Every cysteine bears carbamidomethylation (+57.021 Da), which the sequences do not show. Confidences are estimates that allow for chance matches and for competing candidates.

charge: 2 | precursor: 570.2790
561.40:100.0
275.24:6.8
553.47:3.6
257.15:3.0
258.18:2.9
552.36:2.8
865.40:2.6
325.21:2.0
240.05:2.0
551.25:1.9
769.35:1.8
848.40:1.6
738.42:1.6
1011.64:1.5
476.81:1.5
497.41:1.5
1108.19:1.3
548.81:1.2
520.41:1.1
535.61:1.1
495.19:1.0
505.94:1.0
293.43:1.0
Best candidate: EQITDYDKK (high, 99%)
PTMs: none
Formula: C49H78N12O19
Theoretical neutral mass: 1138.5506 Da
Mass error: -6.3 ppm
Bond coverage: 2 of 8
From protein: ATP synthase subunit alpha (atpA, A0A975GEX2)
Protein's organism: Desulfonema limicola
Order taken from the database: E1-D5, Y6-D7
Fragment assignments: 257.15: y2-H2O, 275.24: y2, 553.47: y4, 561.40: parent-H2O^2, 848.40: b7-NH3, 865.40: b7

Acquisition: The sample originates from Desulfonema limicola str. Jadebusen. Proteogenomic study of substrate-dependent catabolic and regulatory networks in the sulfate-reducing family Desulfobacteraceae. This dataset covers shotgun proteomes (soluble fraction) of Desulfonema limicola grown anaerobically with different organic substrates, here butyrate and a fatty acid mix, in biological replicates. Cell pellets lysed in urea/thiourea buffer, reduced, alkylated, trypsin in-solution digest; 1 µg peptides on nanoRSLC trap plus 25 cm C18 column, 240-min gradient, captive spray ESI positive, amaZon speed ETD ion trap, top-20 MS/MS. Experimental condition: strain: Jadebusen; material: cells; extract: whole-cell urea/thiourea lysate, tryptic in-solution digest (shotgun). Protease used: trypsin. Instrument of acquisition: Bruker Daltonics amaZon series. Fragments were measured at unit resolution, so match them within 0.5 m/z.